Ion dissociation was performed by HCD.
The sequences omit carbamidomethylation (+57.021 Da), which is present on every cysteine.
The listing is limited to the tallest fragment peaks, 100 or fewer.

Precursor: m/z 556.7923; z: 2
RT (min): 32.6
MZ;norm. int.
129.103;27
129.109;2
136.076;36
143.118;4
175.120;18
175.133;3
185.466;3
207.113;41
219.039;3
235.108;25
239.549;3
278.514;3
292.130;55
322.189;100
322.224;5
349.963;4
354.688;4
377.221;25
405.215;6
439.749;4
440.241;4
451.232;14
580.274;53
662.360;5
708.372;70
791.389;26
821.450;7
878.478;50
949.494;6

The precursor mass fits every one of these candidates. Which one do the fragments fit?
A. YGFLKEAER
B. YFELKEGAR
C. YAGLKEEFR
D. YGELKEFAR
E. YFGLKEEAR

The peptide is YAGLKEEFR (C). The matched b and y ions number 3 for A, 2 for B, 13 for C, 2 for D and 2 for E.

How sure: 99%
Assigned peaks: 322.189 -> y(2), 708.372 -> y(5), 292.130 -> b(3), 580.274 -> y(4), 878.478 -> y(7), 207.113 -> a(2), 136.076 -> imm(Y), 791.389 -> b(7), 235.108 -> b(2), 377.221 -> a(4), 175.120 -> y(1), 451.232 -> y(3), 821.450 -> y(6), 405.215 -> b(4), 662.360 -> b(6), 354.688 -> y(5)(2+)